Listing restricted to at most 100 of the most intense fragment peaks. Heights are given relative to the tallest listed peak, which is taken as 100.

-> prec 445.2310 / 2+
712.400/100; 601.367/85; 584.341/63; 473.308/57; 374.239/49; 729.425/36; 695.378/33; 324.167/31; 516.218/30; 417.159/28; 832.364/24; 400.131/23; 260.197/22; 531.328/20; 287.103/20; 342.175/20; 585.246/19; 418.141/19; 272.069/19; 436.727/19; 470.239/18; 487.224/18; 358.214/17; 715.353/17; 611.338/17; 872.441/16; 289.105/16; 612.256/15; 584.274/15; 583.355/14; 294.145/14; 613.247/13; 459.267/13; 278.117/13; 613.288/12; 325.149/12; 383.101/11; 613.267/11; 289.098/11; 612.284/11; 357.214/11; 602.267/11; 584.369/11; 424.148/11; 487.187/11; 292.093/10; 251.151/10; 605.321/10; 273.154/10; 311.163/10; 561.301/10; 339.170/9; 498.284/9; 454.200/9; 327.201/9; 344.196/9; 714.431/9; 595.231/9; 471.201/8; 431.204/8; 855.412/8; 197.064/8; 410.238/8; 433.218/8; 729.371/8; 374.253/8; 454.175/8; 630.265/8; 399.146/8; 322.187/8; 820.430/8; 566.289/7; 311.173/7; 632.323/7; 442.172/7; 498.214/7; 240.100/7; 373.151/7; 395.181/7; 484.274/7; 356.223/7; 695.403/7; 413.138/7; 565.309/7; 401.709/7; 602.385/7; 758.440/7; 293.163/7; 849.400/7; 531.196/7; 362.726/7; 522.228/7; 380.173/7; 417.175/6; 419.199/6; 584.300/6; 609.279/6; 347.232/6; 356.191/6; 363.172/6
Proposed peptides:
  C(cam)QQVNIK (98%)
Modified residues: carbamidomethylation on C1
Elemental formula: C36H64N12O12S
Precursor mass error: -1.4 ppm
Matched intensity: 44%
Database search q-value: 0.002
Source protein: Eukaryotic translation initiation factor 3 subunit A (Eif3a, P23116)
Residues: 78-84
Peptide ends: one end was not made by the enzyme
Stretches of unproven order: I6-K7
Fragment annotation:
y2 260.197
b2-NH3 272.069
b2 289.098
int. VNI 327.201
int. QVN 342.175
int. QQV 356.191
y3-NH3 357.214
y3 374.239
b3-H2O 399.146
b3-NH3 400.131
b3 417.159
int. QQVN 470.239
y4 473.308
b4-H2O 498.214
b4 516.218
y5-NH3 584.341
y5 601.367
a5 602.267
b5-H2O 612.256
b5-NH3 613.247
b5 630.265
y6-NH3 712.400
y6 729.425

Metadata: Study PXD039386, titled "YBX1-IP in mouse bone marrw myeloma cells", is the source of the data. Sample from Mus musculus. Sample conditions: material: bone marrow myeloma cells; treatment: immunoprecipitation with anti-YBX1 antibody; extract: YBX1 immunoprecipitate, in-gel trypsin digest. The protease here was trypsin. Mass spectrometer: Q Exactive HF. Fragmentation method: CID.